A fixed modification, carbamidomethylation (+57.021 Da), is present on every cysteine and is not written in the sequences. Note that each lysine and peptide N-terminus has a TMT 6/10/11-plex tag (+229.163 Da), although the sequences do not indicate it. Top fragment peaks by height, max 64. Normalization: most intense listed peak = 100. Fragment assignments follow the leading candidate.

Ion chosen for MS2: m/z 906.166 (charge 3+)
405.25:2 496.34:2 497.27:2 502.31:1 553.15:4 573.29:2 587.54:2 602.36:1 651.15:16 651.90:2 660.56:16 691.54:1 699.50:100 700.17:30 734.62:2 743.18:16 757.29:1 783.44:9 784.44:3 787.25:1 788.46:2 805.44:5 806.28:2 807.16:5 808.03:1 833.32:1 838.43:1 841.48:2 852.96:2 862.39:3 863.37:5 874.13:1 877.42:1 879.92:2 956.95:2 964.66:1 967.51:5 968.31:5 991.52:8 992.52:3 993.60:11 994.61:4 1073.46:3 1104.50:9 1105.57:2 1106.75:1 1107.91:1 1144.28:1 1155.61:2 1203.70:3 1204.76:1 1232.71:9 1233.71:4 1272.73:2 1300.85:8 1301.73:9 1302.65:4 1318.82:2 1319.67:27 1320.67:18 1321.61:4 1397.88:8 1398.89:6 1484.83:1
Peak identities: y12++ (651.15) | b10++ (660.56) | y13++ (699.50) | y14++ (743.18) | y7 (783.44) | y7 isotope (784.44) | b6 (805.44) | b6 isotope (806.28) | y15++ (807.16) | b14++ (862.39) | b16++ (967.51) | b7 (991.52) | b7 isotope (992.52) | y9 (993.60) | y9 isotope (994.61) | b8 (1104.50) | b8 isotope (1105.57) | y11 (1203.70) | y11 isotope (1204.76) | b9 (1232.71) | b9 isotope (1233.71) | y12 (1300.85) | b10-H2O (1301.73) | b10 (1319.67) | b10 isotope (1320.67) | y13 (1397.88) | y13 isotope (1398.89)
Suggested sequence: ATGQSMWLQSPPPLPLPLAAQQR
Certainty: 99%
Molecular formula: C120[13C]4H199N32[15N]O33S
Monoisotopic mass: 2715.4733 Da
Share of listed intensity explained: 75%
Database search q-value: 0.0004
Protein: Uncharacterized protein (PECAL_4P17190, A0A8J2X167)
Location: 208-230
Species: Pelagomonas calceolata
Measured neutral mass: 2715.476 Da
Stretches of unproven order: A1-M6, P13-L14, P15-L16, P17-R23

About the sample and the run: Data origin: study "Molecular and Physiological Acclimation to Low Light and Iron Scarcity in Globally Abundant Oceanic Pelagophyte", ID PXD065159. Derived from Pelagomonas calceolata. Enzyme: trypsin. Measured on LTQ Orbitrap Velos (CID). Fragment masses are of low resolution, good to about 0.5 m/z.